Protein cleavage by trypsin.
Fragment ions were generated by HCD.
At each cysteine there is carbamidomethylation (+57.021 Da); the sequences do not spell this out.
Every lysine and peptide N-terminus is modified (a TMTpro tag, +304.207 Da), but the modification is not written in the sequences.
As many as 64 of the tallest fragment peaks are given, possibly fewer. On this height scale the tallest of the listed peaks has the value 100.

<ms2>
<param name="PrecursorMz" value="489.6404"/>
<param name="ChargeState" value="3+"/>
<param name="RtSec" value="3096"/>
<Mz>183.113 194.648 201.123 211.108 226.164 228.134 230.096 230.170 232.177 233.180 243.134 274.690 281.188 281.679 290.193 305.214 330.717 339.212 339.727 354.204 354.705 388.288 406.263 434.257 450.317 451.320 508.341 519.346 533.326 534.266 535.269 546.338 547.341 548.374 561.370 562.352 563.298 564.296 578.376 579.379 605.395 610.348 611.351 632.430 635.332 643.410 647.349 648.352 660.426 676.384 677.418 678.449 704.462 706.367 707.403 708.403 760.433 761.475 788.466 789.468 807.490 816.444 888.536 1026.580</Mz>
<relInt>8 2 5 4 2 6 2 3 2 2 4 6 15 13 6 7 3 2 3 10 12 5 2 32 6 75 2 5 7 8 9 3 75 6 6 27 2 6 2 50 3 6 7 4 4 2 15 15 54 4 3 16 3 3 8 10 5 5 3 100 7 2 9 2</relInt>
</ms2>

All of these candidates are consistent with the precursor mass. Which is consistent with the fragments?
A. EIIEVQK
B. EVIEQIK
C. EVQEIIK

Option A. Series b and y, matched ions: 12 for A, 4 for B and 4 for C.

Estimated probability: 98%
Labelled peaks: b_4 789.468 | b_2 547.341 | y_1 451.320 | b_3 660.426 | y_2 579.379 | b_1 434.257 | y_2-NH3 562.352 | y_3 678.449 | y_2-NH3 2+ 281.679 | b_5 888.536 | intact tag 305.214 | y_4 807.490 | y_2-H2O 561.370 | internal VQ 228.134 | y_2 2+ 290.193 | a_2 519.346 | a_4 761.475 | internal IE 243.134 | a_3 632.430 | y_3 2+ 339.727 | y_1 2+ 226.164 | a_1 406.263